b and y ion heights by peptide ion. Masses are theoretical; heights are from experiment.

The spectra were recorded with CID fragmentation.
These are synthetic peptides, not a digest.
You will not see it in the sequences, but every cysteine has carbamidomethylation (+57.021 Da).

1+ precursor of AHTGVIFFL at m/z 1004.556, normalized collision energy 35
310.151[1] (b3)
367.172[1] (b4)
426.239[1] (y3)
466.241[15] (b5)
539.323[1] (y4)
579.325[35] (b6)
638.391[1] (y5)
695.413[1] (y6)
726.393[52] (b7)
796.460[10] (y7)
873.462[100] (b8)
933.519[2] (y8)

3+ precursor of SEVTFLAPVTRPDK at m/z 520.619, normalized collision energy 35
147.113[1] (y1)
180.100[1] (y3(2+))
217.082[25] (b2)
258.150[1] (y4(2+))
262.140[1] (y2)
308.674[1] (y5(2+))
316.150[8] (b3)
358.208[1] (y6(2+))
359.193[1] (y3)
406.735[10] (y7(2+))
417.198[5] (b4)
442.253[18] (y8(2+))
498.795[20] (y9(2+))
515.294[1] (y4)
564.266[2] (b5)
572.330[20] (y10(2+))
601.332[1] (b11(2+))
616.341[1] (y5)
622.854[57] (y11(2+))
649.859[1] (b12(2+))
672.388[100] (y12(2+))
677.350[2] (b6)
707.372[1] (b13(2+))
715.410[1] (y6)
736.909[2] (y13(2+))
748.388[1] (b7)
812.462[2] (y7)
845.440[1] (b8)
883.500[1] (y8)
944.509[1] (b9)
996.584[1] (y9)
1045.556[1] (b10)
1143.652[1] (y10)
1201.658[1] (b11)

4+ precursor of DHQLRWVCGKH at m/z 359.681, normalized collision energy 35
114.403[1] (y3(3+))
127.050[1] (b2(2+))
156.077[100] (y1)
171.100[6] (y3(2+))
191.079[2] (b3(2+))
217.450[4] (b5(3+))
247.622[4] (b4(2+))
251.116[14] (y4(2+))
253.093[53] (b2)
279.477[3] (b6(3+))
284.172[5] (y2)
300.650[12] (y5(2+))
314.829[19] (y7(3+))
325.672[20] (b5(2+))
341.193[86] (y3)
352.524[33] (y8(3+))
381.152[20] (b3)
393.689[13] (y6(2+))
418.712[36] (b6(2+))
427.549[72] (b10(3+))
440.896[29] (y10(3+))
468.246[56] (b7(2+))
471.740[10] (y7(2+))
494.236[10] (b4)
501.224[32] (y4)
528.282[4] (y8(2+))
548.261[4] (b8(2+))
576.772[4] (b9(2+))
592.311[3] (y9(2+))
600.292[2] (y5)
650.337[3] (b5)
786.372[1] (y6)
836.416[1] (b6)
935.485[1] (b7)